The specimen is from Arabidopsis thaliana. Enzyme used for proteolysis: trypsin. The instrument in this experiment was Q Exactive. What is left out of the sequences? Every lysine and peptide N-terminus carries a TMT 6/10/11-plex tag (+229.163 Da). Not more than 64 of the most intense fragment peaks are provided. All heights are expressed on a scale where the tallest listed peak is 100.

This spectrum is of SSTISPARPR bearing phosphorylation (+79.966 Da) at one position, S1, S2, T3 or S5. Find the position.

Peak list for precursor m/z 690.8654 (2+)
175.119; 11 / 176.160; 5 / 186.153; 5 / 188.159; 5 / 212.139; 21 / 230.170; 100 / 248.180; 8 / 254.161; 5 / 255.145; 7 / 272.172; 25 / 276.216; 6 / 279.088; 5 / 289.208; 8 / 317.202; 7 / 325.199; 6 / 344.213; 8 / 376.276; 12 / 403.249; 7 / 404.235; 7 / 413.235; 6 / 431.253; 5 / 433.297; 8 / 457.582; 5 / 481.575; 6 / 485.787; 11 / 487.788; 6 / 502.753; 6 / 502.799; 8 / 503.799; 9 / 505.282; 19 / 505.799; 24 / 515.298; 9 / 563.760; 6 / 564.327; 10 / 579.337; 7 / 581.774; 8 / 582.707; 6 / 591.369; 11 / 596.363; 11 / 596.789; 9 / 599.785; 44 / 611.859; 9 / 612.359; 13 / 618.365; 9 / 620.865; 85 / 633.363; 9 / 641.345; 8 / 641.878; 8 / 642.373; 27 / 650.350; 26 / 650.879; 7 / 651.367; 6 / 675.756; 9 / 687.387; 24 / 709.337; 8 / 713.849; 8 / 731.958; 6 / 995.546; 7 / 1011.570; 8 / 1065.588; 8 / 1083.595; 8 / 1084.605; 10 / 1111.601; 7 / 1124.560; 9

b3+ at 505.282 and b4+ at 618.365 can be matched with the modification on S5, but not with it on T3. What is seen for b2+ at 404.235, b3+ at 505.282 and b4+ at 618.365 fits S5 and does not fit S2. The site that agrees with b1+ at 317.202, b3+ at 505.282 and b4+ at 618.365 is S5 and not S1. The site turns out to be S5: SSTIS(ph)PARPR.

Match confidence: almost certain, 99%
Marked peaks: 230.170 (intact tag), 272.172 (y2+), 687.387 (b5-H3PO4+), 505.282 (b3+), 175.119 (y1+), 596.363 (y5+), 618.365 (b4+), 641.878 (prec-H3PO4++), 1011.570 (b8-H3PO4+), 289.208 (a1+), 317.202 (b1+), 579.337 (y5-NH3+), 404.235 (b2+), 255.145 (y2-NH3+), 254.161 (y2-H2O+)